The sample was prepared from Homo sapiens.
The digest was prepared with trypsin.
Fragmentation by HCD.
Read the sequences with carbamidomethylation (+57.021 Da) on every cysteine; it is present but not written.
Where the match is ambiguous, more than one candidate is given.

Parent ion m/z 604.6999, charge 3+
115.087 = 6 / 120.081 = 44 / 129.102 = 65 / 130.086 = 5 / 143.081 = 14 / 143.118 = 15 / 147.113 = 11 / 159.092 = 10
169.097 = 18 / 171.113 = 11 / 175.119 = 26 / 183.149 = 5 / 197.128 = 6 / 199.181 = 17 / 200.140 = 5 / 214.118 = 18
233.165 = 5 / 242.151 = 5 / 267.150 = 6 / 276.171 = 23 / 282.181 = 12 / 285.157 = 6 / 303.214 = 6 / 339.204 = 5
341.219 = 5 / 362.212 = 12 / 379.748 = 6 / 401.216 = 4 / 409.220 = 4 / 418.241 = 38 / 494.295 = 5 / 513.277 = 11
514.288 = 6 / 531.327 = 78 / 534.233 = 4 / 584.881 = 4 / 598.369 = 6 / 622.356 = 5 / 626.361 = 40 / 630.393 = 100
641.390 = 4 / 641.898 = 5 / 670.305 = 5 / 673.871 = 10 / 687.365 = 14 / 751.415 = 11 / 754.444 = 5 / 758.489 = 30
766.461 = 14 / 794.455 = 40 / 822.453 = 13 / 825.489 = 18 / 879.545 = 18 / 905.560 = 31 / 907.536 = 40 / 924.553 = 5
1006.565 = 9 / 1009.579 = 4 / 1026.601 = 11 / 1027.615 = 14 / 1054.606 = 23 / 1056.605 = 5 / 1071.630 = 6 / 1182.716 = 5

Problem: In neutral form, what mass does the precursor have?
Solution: In daltons, 1811.078, from (m/z − 1.00728) × 3.

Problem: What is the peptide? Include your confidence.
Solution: DRAGLLPALFKVLSVGR
Probability: 99%

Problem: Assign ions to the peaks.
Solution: [(120.08, "immonium F"), (143.12, "internal GL-CO"), (169.10, "internal PA"), (171.11, "internal GL"), (175.12, "y1"), (242.15, "internal AGL"), (276.17, "internal FK"), (282.18, "internal LPA"), (362.21, "b7(2+)"), (379.75, "y7(2+)"), (401.22, "y4-NH3"), (418.24, "y4"), (513.28, "b5"), (531.33, "y5"), (598.37, "a6"), (626.36, "b6"), (630.39, "y6"), (641.39, "b12(2+)"), (641.90, "y12-NH3(2+)"), (758.49, "y7"), (766.46, "a8"), (794.46, "b8"), (879.55, "a9"), (905.56, "y8"), (907.54, "b9"), (1054.61, "b10")]

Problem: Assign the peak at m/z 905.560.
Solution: The peak at m/z 905.560 is the ion y8, which here means the last 8 residues (FKVLSVGR), charge 1+.

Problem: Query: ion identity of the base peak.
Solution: The peak at m/z 630.393 belongs to y6, i.e. the last 6 residues (VLSVGR), charge 1+.

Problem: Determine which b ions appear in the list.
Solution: b5, b6, b7, b8, b9, b10 and b12.

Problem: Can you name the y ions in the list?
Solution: y1, y4, y5, y6, y7 and y8.